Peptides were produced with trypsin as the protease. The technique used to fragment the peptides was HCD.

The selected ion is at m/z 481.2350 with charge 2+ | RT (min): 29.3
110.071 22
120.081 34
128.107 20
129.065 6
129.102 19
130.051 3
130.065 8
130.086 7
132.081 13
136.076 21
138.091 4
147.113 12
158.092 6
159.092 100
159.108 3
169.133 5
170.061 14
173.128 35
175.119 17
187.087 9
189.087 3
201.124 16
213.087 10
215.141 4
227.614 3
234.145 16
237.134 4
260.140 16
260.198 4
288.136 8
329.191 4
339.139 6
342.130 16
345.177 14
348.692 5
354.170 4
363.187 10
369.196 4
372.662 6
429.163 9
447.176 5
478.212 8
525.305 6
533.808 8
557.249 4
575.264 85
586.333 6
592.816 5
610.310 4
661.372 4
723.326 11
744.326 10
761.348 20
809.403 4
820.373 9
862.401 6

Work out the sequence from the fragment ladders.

The precursor appears at m/z 481.2350 with charge 2+; its neutral mass is 960.455 Da.

y ladder, read from the C-terminal end, beginning with water plus a proton (19.018):
y1 147.113: +128.095 = K
y2 234.145: +87.032 = S
y3 363.187: +129.042 = E
y4 478.212: +115.025 = D
y5 575.264: +97.052 = P
y6 761.348: +186.084 = W
y7 862.401: +101.053 = T
Gap from the last y ion to MH+: 99.06 = V

The matched sequence, VTWPDESK, has a theoretical mass of 960.455 Da.

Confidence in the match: 99%
Annotated peaks:
147.113	y1+
234.145	y2+
363.187	y3+
478.212	y4+
575.264	y5+
288.136	y5++
761.348	y6+
862.401	y7+
201.124	b2+
129.102	y1-H2O+
130.086	y1-NH3+
345.177	y3-H2O+
557.249	y5-H2O+
744.326	y6-NH3+
372.662	y6-NH3++
369.196	b3-H2O+
173.128	a2+
213.087	internal PD
342.130	internal PDE
429.163	internal PDES
159.092	imm. W